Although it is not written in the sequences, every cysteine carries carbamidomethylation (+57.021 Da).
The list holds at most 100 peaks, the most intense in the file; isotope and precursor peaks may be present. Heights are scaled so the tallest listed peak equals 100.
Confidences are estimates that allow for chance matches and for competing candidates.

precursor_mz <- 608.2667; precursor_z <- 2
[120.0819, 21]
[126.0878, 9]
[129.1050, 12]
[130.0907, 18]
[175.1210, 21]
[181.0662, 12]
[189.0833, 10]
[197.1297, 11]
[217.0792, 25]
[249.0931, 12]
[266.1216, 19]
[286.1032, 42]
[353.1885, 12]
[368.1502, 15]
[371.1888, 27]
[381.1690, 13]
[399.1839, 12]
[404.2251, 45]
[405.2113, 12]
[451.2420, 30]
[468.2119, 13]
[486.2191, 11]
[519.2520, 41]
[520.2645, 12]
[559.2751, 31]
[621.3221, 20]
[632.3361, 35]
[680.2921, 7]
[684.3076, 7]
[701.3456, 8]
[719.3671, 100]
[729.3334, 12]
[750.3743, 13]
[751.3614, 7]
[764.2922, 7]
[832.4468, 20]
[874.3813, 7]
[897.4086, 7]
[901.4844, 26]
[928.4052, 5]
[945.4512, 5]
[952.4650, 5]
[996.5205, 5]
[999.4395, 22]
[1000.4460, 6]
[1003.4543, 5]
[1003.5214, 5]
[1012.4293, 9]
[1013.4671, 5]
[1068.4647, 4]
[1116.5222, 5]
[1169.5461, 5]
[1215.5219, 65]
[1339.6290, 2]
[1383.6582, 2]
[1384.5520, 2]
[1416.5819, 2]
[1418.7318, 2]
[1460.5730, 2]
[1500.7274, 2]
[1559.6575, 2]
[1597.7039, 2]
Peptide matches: {"SES(ph)LSLDTQR": 0.99}
Molecular formula: C45H79N14O23P
Matched intensity: 59%
Cleavages seen: 7 of 9
Observed mass: 1214.519 Da
Order not fixed by the main ion series: S1-E2, T8-Q9
Peak identities:
- y_6, 719.3671
- precursor, 1215.5219
- y_3, 404.2251
- b_3-H3PO4, 286.1032
- y_4, 519.2520
- y_5, 632.3361
- precursor-H3PO4^2, 559.2751
- y_8-H3PO4^2, 451.2420
- y_8-H3PO4, 901.4844
- b_2, 217.0792
- y_8, 999.4395
- y_1, 175.1210
- y_7, 832.4468
- b_4-H3PO4, 399.1839
- b_5-H3PO4, 486.2191
- a_2, 189.0833
- y_6-H2O, 701.3456
- y_8 isotope, 1000.4460

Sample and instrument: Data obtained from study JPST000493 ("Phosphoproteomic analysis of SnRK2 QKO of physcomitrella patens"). The sample: organism: Physcomitrella patens. enzyme=trypsin. The instrument was TripleTOF 5600.